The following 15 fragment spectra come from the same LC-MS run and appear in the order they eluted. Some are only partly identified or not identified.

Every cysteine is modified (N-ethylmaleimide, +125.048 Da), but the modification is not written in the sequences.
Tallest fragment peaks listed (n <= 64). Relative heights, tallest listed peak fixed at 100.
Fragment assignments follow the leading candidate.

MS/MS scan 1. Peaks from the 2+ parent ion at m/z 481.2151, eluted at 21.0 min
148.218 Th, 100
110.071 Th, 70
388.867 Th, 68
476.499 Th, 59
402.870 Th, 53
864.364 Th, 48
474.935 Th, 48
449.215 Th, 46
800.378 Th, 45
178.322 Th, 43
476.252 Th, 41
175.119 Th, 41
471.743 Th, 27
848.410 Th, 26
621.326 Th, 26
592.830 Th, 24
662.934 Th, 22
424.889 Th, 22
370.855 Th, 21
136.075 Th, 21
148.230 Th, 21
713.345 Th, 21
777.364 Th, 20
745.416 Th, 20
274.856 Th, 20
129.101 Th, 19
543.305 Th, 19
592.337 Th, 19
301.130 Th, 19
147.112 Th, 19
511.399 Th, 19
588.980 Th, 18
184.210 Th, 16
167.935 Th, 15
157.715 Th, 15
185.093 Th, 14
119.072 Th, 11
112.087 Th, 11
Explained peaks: nothing assigned
Match: not identified

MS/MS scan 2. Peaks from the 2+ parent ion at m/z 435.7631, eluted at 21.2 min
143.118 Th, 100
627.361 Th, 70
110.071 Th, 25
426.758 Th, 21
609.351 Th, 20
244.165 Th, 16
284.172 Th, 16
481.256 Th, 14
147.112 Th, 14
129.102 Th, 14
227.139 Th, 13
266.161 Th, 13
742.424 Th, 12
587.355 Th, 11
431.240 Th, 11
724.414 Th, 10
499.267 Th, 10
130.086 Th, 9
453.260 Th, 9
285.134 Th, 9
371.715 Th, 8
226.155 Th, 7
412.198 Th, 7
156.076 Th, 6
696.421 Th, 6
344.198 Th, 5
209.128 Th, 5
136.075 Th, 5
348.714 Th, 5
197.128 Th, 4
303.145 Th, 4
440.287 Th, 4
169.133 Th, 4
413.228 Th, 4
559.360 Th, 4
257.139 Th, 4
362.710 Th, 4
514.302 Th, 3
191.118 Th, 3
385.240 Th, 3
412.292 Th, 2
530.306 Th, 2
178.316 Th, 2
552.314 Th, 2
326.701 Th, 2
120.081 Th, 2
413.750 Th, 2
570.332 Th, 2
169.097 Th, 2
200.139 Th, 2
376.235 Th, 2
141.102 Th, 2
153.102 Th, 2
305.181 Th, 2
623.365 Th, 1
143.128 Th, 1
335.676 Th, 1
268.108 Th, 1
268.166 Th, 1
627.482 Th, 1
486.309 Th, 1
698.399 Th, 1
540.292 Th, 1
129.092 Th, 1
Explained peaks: nothing assigned
Match: unidentified

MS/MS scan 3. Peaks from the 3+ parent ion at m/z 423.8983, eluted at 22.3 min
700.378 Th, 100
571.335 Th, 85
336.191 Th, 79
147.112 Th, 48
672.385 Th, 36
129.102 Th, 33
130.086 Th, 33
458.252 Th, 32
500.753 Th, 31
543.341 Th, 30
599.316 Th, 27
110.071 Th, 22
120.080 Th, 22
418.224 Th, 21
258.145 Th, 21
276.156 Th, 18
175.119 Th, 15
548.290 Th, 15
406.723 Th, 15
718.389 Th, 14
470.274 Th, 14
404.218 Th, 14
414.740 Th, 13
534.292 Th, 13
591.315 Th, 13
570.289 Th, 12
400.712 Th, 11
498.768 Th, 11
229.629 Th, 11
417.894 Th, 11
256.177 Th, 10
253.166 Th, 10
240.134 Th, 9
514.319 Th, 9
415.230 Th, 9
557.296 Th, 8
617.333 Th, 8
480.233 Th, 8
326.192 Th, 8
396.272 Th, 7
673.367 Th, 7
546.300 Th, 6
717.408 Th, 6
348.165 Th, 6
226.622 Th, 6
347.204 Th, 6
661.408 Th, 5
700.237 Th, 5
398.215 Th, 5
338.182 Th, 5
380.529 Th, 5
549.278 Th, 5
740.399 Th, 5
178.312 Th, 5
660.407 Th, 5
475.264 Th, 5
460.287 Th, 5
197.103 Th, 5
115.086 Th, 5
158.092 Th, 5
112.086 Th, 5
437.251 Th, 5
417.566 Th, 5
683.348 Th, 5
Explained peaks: y1 (175.12), y3 (458.25), y3²⁺ (229.63), y5²⁺ (336.19), y6²⁺ (400.71), y8²⁺ (500.75), b4 (470.27), b5 (599.32), b7²⁺ (406.72), b9²⁺ (548.29), y1-NH3 (158.09), y9-NH3²⁺ (570.29), b2-NH3 (253.17), prec-H2O³⁺ (417.89), prec-NH3³⁺ (418.22), R-NH3 immonium (112.09)
Match: LRAEEGRPWR
Assignment confidence: 75%

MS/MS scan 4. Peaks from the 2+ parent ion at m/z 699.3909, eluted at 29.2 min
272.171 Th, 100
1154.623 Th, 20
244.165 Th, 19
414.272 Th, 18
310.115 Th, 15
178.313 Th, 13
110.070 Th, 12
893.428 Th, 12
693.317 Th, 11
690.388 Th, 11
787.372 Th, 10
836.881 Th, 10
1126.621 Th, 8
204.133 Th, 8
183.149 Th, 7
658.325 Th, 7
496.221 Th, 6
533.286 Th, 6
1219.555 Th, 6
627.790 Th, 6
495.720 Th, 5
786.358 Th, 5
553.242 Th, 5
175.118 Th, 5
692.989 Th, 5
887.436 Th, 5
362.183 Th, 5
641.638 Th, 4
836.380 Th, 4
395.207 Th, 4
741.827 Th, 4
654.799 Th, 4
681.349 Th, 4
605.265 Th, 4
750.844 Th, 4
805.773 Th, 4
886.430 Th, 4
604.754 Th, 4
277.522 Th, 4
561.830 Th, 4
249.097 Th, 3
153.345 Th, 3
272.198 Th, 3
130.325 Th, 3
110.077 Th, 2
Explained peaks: nothing assigned
Match: unknown

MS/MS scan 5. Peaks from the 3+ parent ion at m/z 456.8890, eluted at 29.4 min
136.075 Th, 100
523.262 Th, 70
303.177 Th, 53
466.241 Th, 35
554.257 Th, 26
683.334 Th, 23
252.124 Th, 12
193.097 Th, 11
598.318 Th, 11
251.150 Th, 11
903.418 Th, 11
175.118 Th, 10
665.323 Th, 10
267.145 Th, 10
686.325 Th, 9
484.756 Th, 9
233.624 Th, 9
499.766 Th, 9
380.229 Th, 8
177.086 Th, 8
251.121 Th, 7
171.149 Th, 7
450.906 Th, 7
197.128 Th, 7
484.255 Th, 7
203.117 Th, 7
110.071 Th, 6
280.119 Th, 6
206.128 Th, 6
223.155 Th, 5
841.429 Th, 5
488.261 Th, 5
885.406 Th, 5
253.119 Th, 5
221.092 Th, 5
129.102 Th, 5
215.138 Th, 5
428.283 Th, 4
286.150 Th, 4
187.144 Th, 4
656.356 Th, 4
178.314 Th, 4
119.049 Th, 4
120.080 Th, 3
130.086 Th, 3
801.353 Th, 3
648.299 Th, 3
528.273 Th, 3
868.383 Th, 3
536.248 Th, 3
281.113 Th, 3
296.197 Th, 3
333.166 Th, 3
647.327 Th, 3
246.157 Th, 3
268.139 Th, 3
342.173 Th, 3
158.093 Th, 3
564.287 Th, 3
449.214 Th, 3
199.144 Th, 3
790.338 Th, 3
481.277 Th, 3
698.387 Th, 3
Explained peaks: nothing assigned
Match: no confident match

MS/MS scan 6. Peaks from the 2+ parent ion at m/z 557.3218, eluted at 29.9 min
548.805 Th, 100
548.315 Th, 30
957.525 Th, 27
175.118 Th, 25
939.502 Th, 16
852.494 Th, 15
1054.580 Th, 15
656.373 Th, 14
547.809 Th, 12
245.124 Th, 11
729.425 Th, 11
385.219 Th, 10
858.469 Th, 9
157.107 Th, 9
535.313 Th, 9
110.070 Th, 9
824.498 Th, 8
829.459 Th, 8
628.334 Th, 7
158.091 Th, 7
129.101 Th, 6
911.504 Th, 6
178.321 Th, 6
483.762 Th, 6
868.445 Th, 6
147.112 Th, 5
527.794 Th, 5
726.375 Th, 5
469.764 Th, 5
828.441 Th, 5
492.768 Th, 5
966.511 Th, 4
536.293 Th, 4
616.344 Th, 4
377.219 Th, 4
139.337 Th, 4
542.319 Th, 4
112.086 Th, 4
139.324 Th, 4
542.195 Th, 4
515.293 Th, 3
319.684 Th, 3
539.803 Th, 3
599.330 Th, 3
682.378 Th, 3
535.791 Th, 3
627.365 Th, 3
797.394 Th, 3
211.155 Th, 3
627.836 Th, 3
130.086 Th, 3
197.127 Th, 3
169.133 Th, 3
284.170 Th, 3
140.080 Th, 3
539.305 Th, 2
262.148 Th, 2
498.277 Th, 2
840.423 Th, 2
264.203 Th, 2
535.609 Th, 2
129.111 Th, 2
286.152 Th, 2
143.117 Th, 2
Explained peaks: y1 (175.12), y2 (262.15), y5 (515.29), y6 (616.34), y7 (729.43), y8 (858.47), y9 (957.53), b3 (385.22), b6 (656.37), b7²⁺ (377.22), b8 (852.49), y1-H2O (157.11), y1-NH3 (158.09), y2-NH3 (245.12), b6-H2O²⁺ (319.68), a1 (129.11), a8 (824.50), prec-H2O²⁺ (548.32), prec-NH3²⁺ (548.81), int PV-CO (169.13), int PV (197.13), R-NH3 immonium (112.09)
Match: RVEITGPVSR
Assignment confidence: 99%
Monoisotopic mass: 1112.6302 Da; Share of listed intensity explained: 60%; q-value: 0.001

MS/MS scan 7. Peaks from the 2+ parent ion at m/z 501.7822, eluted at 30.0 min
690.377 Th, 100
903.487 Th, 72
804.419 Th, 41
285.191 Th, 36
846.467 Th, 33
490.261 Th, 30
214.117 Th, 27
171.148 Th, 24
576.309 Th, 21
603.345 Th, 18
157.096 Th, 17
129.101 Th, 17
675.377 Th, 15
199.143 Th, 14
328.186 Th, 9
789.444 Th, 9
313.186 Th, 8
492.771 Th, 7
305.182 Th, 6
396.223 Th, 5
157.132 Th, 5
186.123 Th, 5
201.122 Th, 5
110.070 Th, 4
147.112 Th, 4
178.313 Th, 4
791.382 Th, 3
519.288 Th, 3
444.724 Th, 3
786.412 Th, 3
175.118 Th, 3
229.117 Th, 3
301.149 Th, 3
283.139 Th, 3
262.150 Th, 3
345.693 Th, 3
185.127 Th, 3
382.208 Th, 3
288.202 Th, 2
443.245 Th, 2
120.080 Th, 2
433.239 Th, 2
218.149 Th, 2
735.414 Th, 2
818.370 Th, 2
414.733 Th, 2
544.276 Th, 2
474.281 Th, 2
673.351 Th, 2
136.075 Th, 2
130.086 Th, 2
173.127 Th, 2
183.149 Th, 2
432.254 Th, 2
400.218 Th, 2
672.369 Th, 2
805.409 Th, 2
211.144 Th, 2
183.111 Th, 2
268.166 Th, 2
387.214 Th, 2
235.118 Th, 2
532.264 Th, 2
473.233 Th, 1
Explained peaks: y1 (175.12), y2 (262.15), y4 (432.25), y5 (519.29), y6 (576.31), y7 (675.38), y8 (804.42), y9 (903.49), b2 (199.14), b3 (328.19), y8-H2O (786.41), y9-H2O²⁺ (443.25), a2 (171.15)
Match: VVEVGSAVSR
Assignment confidence: 99%
Monoisotopic mass: 1001.5506 Da; Share of listed intensity explained: 34%; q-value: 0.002

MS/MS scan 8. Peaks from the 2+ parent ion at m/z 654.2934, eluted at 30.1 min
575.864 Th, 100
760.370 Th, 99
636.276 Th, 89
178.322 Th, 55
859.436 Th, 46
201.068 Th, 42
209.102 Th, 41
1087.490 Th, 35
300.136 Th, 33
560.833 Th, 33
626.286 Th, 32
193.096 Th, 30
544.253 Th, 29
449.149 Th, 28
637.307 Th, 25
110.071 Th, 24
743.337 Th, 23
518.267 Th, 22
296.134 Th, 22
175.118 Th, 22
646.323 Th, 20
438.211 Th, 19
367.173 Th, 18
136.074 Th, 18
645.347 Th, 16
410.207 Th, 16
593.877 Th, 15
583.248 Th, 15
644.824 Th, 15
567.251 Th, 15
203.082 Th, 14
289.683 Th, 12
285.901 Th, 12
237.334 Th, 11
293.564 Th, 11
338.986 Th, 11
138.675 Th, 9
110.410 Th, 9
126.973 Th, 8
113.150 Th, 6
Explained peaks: y1 (175.12), y5 (518.27), y6 (646.32), y7 (760.37), y8 (859.44), y9 (1087.49), y9²⁺ (544.25), b3 (449.15), y7-NH3 (743.34), b2-H2O (203.08), a2 (193.10), Y immonium (136.07)
Match: GYCVNQSNAAR
Assignment confidence: 98%
Monoisotopic mass: 1306.5724 Da; Share of listed intensity explained: 35%; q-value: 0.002

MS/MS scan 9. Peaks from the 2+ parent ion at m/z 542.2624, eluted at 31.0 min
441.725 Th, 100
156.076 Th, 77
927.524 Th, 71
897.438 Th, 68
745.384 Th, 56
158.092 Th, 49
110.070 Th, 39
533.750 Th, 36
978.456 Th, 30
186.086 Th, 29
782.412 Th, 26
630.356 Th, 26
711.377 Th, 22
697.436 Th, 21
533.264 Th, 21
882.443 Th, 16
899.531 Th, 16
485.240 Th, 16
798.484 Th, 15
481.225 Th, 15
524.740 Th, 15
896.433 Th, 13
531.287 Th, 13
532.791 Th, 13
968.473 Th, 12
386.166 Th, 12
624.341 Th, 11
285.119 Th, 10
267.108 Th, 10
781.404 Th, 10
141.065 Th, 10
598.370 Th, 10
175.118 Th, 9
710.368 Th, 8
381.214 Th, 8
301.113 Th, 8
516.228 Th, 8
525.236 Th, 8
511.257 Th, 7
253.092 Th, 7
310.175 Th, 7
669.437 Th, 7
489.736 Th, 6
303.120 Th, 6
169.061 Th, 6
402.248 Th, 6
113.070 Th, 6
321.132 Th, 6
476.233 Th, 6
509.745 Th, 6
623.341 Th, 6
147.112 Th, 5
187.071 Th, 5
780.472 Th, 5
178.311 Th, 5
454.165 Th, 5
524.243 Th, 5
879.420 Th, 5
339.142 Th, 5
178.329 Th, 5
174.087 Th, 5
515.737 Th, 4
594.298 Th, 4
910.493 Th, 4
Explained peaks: nothing assigned
Match: no confident match
Several fragments fit a peptide of similar m/z: NADASLEAYK, charge 2, m/z 541.26; its peaks: y1 (147.11), b2 (186.09), b3 (301.11), y2 (310.18), y3 (381.21), y5 (623.34), y6 (710.37), y7 (781.40), y8 (896.43)

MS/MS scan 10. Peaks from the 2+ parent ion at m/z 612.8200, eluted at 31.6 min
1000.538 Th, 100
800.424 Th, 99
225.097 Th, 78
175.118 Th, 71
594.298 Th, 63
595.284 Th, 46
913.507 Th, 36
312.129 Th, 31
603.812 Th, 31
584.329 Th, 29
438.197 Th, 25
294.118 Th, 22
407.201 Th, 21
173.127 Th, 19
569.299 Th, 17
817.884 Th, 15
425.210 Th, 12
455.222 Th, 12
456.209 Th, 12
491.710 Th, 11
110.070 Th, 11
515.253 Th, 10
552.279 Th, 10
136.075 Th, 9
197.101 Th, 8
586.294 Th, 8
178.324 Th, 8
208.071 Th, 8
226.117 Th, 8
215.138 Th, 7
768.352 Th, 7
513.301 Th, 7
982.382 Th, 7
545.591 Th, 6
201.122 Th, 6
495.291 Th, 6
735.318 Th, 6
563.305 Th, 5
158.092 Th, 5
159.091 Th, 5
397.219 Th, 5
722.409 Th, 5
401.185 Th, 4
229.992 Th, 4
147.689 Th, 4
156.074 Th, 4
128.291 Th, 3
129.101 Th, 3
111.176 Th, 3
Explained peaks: y1 (175.12), y7 (800.42), y8 (913.51), y9 (1000.54), y10²⁺ (569.30), b2 (225.10), b3 (312.13), b4 (425.21), y1-NH3 (158.09), b3-H2O (294.12), b4-H2O (407.20), a2 (197.10), a4 (397.22), prec-H2O²⁺ (603.81), int SL-CO (173.13), int SL (201.12), H immonium (110.07)
Match: SHSLPTNALER
Assignment confidence: 95%
Monoisotopic mass: 1223.6258 Da; Share of listed intensity explained: 61%; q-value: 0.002

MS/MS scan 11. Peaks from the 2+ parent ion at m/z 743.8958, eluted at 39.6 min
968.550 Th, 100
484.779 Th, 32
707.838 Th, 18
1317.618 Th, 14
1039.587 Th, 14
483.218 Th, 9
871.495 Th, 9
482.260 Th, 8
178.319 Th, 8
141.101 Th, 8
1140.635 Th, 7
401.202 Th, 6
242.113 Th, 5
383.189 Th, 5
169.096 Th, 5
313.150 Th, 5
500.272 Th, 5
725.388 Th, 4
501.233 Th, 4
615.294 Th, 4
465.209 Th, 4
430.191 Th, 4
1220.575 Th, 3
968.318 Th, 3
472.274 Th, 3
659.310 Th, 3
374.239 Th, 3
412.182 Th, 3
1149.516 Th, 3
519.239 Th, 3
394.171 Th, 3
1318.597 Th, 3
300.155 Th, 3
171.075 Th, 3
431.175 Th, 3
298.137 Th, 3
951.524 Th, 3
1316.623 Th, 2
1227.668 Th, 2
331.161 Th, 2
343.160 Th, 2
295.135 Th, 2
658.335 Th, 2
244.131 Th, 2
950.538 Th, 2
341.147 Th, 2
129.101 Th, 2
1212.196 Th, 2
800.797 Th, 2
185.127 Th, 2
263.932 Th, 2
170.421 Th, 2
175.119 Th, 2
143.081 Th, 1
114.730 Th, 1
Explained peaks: y1 (175.12), y8 (871.50), y9 (968.55), y9²⁺ (484.78), y10 (1039.59), y11 (1140.64), y12 (1227.67), b6 (519.24), y9-H2O (950.54), y9-NH3 (951.52), b3-H2O (242.11), b5-H2O (430.19), b6-H2O (501.23), int AP-CO (141.10), int AP (169.10)
Match: ASTSTAPPTATLVNR
Assignment confidence: 90%
Monoisotopic mass: 1485.7787 Da; Share of listed intensity explained: 55%; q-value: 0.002

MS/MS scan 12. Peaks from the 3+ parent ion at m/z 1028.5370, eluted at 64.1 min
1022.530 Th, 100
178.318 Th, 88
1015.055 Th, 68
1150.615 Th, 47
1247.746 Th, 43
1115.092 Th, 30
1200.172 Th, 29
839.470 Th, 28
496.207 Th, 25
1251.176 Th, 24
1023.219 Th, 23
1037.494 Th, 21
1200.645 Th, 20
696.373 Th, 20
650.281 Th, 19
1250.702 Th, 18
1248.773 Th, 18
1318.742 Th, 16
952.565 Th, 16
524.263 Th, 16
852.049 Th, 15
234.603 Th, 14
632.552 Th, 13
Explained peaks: y8 (839.47), y9 (952.57), y12 (1247.75), y21²⁺ (1015.06), y23²⁺ (1115.09), y24²⁺ (1150.62), y25²⁺ (1200.17), b5-NH3 (496.21), b11-H2O (1037.49), prec-H2O³⁺ (1022.53)
Match: QPADTATVAAEPALGGAEDAPVVLPAREPAAK
Assignment confidence: 60%

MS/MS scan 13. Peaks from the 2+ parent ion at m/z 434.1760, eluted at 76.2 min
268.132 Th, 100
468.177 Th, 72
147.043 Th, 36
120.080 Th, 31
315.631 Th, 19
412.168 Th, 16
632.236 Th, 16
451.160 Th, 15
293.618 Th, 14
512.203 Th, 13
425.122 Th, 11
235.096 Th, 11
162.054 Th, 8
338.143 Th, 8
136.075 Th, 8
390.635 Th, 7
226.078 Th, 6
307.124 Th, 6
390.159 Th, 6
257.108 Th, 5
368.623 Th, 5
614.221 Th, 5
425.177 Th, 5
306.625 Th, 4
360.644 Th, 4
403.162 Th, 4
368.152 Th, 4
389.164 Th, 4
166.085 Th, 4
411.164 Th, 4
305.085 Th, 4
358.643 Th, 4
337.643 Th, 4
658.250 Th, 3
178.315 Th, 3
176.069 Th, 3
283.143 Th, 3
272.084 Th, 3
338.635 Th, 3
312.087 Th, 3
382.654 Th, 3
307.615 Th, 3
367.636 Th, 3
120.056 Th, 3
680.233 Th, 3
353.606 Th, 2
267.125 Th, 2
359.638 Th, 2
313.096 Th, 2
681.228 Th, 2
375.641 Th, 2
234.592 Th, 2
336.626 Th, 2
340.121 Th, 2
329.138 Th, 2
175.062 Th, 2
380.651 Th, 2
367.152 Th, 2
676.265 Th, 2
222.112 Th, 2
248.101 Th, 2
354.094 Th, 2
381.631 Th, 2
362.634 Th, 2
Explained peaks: nothing assigned
Match: unassigned

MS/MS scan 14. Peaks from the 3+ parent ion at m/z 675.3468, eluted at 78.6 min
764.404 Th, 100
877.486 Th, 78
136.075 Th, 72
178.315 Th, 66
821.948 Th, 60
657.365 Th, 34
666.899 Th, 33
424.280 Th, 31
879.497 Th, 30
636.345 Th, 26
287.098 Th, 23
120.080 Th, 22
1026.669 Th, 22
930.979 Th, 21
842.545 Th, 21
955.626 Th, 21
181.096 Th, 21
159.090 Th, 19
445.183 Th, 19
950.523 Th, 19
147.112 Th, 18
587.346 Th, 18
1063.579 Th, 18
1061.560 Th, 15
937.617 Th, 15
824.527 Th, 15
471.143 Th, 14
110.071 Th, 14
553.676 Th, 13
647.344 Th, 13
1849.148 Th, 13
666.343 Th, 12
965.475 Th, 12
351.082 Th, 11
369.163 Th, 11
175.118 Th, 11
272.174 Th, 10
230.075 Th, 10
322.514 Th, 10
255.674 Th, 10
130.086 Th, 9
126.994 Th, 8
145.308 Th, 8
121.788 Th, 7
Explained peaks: nothing assigned
Match: no peptide assigned

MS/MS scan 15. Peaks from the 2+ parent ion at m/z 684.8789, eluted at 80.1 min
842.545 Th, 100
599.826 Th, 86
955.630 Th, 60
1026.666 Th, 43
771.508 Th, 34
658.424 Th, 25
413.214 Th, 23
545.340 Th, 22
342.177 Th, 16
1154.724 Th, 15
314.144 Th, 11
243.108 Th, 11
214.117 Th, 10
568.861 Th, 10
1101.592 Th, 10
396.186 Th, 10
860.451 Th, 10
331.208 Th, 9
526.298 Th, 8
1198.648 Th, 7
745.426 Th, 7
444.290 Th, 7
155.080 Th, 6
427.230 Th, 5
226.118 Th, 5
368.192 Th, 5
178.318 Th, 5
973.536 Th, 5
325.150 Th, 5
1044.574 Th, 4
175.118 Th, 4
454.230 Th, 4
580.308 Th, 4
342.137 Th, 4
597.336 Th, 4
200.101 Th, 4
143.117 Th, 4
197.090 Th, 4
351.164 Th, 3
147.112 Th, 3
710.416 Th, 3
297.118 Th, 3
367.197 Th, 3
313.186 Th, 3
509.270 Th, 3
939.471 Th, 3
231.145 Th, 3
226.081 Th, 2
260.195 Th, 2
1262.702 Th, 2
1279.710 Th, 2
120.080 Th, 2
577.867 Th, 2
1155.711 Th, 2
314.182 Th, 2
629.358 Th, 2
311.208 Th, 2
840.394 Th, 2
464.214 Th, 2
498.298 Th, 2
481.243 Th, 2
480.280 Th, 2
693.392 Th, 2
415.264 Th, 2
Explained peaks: y1 (147.11), y2 (260.20), y4 (545.34), y6 (745.43), y7 (860.45), y8 (973.54), y9 (1044.57), y10 (1101.59), y11 (1198.65), y11²⁺ (599.83), a2 (143.12), int PGA (226.12), int PGALD (454.23)
Match: GIPGALDAEWVLK
Assignment confidence: 99%
Monoisotopic mass: 1367.7449 Da; Share of listed intensity explained: 25%; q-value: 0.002
Probably co-isolated: VNQAIALITIGVR, charge 2, m/z 684.42; its peaks: y1 (175.12), b2 (214.12), y3 (331.21), b3 (342.18), b4 (413.21), y4 (444.29), b5 (526.30), b6 (597.34), y6 (658.42), b7 (710.42), y7 (771.51), y8 (842.55), y9 (955.63), y10 (1026.67), y11 (1154.72)

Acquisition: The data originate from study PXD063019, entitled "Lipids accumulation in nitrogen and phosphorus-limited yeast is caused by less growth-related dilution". Species in the dataset: Yarrowia lipolytica and Rhodotorula toruloides. Recorded for this sample: strain: IFO0880; material: cells; method: label-free data-dependent acquisition, Orbitrap Fusion Lumos. Protease for the digest: trypsin. These are HCD spectra.